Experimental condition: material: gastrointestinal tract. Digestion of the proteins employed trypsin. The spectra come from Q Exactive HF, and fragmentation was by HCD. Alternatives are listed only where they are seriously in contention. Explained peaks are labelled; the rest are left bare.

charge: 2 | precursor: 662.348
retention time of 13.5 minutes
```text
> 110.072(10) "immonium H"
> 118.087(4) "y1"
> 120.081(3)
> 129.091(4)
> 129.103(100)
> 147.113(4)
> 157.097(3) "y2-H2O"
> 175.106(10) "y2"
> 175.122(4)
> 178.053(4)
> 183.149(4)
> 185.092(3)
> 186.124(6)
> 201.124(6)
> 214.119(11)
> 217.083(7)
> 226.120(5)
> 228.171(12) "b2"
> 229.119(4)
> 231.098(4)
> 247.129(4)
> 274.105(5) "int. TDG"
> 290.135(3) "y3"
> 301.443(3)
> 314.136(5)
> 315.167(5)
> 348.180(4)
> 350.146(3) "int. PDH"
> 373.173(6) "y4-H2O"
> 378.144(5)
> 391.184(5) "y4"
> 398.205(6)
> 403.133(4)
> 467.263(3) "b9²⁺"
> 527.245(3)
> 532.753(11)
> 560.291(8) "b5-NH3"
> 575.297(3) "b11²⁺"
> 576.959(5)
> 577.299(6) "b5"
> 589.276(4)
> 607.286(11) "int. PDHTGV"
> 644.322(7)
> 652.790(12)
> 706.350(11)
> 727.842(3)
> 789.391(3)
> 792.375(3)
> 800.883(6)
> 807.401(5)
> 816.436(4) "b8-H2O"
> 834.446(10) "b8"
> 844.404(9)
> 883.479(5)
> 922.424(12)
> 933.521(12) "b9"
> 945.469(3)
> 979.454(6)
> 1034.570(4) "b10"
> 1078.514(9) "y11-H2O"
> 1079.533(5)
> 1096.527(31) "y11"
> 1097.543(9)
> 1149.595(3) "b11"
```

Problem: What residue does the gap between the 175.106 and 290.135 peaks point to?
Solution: Gap 115.029: aspartate (D), residue mass 115.027.

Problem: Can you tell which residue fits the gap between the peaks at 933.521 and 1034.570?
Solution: The gap is 101.049, which matches threonine (T), residue mass 101.048.

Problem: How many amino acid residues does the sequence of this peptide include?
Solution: Number of residues: 13.

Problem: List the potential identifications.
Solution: VKPDHTGVVTDGV, 0.99

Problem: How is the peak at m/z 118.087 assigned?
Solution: What appears at m/z 118.087 is y1, namely the last residue (V), charge 1+.

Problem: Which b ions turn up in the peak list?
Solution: b2, b5, b8, b9, b10 and b11.